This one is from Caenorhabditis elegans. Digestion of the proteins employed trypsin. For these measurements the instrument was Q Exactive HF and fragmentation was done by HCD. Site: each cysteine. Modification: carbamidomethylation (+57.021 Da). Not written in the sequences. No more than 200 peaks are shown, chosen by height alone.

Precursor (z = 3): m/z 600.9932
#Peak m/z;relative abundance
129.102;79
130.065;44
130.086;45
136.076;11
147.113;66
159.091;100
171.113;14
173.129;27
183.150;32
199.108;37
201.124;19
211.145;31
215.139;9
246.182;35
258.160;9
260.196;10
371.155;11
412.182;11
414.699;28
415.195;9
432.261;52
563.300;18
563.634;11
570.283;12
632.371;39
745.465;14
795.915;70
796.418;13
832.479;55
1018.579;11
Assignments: y1-H2O = 129.102, y1-NH3 = 130.086, y1 = 147.113, Imm-W = 159.091, internal PT-CO = 171.113, internal SL-CO = 173.129, a2 = 183.150, internal PT = 199.108, internal SL = 201.124, b2 = 211.145, internal LT = 215.139, y2 = 246.182, internal PTGD = 371.155, internal GDKN = 415.195, y3 = 432.261, y15^3 = 563.300, y15^3 iso1 = 563.634, y5 = 632.371, y6 = 745.465, y14^2 = 795.915, y14^2 iso1 = 796.418, y7 = 832.479, y8 = 1018.579
Peptide call: LPTGDKNGWSLTVWVK (prob. 99%)
Formula: C84H129N21O23; Calculated monoisotopic mass: 1799.9570 Da; Matched intensity: 86%; Backbone bonds with an ion: 9 of 15; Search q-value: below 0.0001; Taxon: Caenorhabditis elegans; Neutral mass: 1799.958 Da